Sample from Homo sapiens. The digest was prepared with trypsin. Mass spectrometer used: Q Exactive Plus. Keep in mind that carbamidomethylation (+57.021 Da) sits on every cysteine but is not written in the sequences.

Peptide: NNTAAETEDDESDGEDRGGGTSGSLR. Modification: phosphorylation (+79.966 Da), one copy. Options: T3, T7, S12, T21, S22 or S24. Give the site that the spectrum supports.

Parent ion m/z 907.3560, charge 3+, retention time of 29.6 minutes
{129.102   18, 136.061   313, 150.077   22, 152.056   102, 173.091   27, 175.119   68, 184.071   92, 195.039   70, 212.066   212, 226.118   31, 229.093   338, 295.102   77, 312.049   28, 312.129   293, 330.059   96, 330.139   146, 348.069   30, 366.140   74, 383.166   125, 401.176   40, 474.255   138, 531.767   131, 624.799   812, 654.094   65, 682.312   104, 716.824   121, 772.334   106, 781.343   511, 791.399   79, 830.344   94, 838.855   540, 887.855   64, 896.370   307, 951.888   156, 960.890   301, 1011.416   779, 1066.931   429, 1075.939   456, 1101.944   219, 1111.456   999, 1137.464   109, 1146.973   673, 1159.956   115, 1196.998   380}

With the modification on S12 there is a fit to y16(2+) at 830.344 and y17(2+) at 887.855; with it on T7 there is not. The site that agrees with b3 at 330.139, y16(2+) at 830.344 and y17(2+) at 887.855 is S12 and not T3. The ions y10(2+) at 474.255, y11(2+) at 531.767 and y13(2+) at 624.799 fit S12 and not T21. Result: site S12, NNTAAETEDDES[Phospho]DGEDRGGGTSGSLR.

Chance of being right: 0.99
Fragment annotation:
y22-98(2+)	1111.456
y13(2+)	624.799
y20-98(2+)	1011.416
y23-98(2+)	1146.973
y17-98(2+)	838.855
y16-98(2+)	781.343
y21-98(2+)	1075.939
b2	229.093
y18-98(2+)	896.370
y19-98(2+)	960.890
b3-18	312.129
b2-17	212.066
b3	330.139
y10(2+)	474.255
y11(2+)	531.767
b4-18	383.166
y15-98(2+)	716.824
y14(2+)	682.312
y16(2+)	830.344
y9	791.399
y1	175.119
y17(2+)	887.855
b4	401.176
int. TA	173.091